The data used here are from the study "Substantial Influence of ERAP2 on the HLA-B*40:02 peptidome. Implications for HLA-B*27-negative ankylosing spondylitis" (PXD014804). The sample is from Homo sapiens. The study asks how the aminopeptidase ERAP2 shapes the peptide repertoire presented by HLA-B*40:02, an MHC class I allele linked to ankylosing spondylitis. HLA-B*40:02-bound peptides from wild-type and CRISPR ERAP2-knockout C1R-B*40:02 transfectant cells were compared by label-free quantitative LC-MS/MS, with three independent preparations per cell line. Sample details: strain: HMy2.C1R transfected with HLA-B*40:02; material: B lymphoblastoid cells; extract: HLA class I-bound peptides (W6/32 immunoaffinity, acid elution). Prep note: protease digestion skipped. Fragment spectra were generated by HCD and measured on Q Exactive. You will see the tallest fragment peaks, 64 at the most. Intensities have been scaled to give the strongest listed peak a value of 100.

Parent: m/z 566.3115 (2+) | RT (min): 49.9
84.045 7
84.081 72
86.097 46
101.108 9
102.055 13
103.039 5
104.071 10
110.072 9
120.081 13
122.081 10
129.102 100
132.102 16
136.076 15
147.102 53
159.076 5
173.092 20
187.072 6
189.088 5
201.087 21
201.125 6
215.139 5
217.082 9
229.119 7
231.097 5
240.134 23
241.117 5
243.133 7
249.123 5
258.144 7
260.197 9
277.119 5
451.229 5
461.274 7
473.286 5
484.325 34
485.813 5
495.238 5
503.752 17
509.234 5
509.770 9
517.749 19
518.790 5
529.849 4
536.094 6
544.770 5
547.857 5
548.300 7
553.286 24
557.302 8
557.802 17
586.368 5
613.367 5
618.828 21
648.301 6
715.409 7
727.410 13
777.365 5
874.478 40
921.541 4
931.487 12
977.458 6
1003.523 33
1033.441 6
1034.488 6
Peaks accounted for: 84.045 (imm(E-H2O)); 84.081 (imm(K-NH3)); 86.097 (imm(L/I)); 101.108 (a1); 102.055 (imm(E)); 120.081 (imm(F)); 132.102 (y1); 240.134 (b2-H2O); 241.117 (b2-NH3); 258.144 (b2); 451.229 (b7++); 484.325 (y4); 557.302 (prec-H2O++); 557.802 (prec-NH3++); 613.367 (y5); 648.301 (b5); 727.410 (y6); 874.478 (y7); 1003.523 (y8)
Call: KEFNEPRVL (confidence 99%)
PTMs: none; Calculated mass: 1130.6084 Da; Precursor mass error: +0.0 ppm; Matched intensity: 42%; Backbone bonds with an ion: 7 of 8; From protein: Protein furry homolog-like (FRYL, O94915); Organism: Homo sapiens; Measured neutral mass: 1130.608 Da